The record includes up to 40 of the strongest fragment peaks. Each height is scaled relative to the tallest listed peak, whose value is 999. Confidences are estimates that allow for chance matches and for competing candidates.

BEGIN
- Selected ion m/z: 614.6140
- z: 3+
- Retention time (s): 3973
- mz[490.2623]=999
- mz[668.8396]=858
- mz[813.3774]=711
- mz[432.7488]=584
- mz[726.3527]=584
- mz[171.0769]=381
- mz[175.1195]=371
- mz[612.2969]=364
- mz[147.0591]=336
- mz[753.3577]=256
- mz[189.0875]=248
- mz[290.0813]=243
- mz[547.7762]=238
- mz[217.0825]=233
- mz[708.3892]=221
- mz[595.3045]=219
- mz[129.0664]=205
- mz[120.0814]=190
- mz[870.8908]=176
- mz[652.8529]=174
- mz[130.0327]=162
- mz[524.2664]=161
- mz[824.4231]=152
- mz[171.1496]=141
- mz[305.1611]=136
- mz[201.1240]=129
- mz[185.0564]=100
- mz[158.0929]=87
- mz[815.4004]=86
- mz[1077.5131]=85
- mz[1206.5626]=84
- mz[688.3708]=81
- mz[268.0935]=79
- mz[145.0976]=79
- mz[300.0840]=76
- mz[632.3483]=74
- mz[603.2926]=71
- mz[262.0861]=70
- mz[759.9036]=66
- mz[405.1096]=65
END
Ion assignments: 175.12 y1 +R; 524.27 y4 +AMF; 595.30 y5 +A; 708.39 y6 +L; 432.75 y7(2+) +R; 490.26 y8(2+) +D; 547.78 y9(2+) +D; 612.30 y10(2+) +E; 668.84 y11(2+) +I; 726.35 y12(2+) +D; 813.38 y13(2+) +C[+71.0371]; 870.89 y14(2+) +D; 217.08 b2 +TD; 158.09 y1-NH3; 305.16 y2-NH3; 1077.51 y9-NH3; 1206.56 y10-NH3; 603.29 y10-H2O(2+); 189.09 a2; 262.09 internal DC[+71.0371]-CO; 290.08 internal DC[+71.0371]; 405.11 internal DC[+71.0371]D; 120.08 F immonium
Top candidate: TDC[+71.0371]DIEDDRLAAMFR (0.90)
Source protein: Acetyl-CoA carboxylase 1 (ACACA, Q13085)
Position in protein: 1295-1309
Observed mass: 1840.820 Da

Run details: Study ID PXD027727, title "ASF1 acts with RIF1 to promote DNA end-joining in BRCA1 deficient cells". Derived from Homo sapiens. Recorded for this sample: strain: HEK293T; material: cells; genotype: SFB tag knock-in at endogenous RIF1 N-terminus; treatment: bait: SFB-RIF1; extract: soluble fraction, tandem affinity purification. The digesting enzyme was trypsin. Recorded with HCD fragmentation (instrument: Q Exactive HF).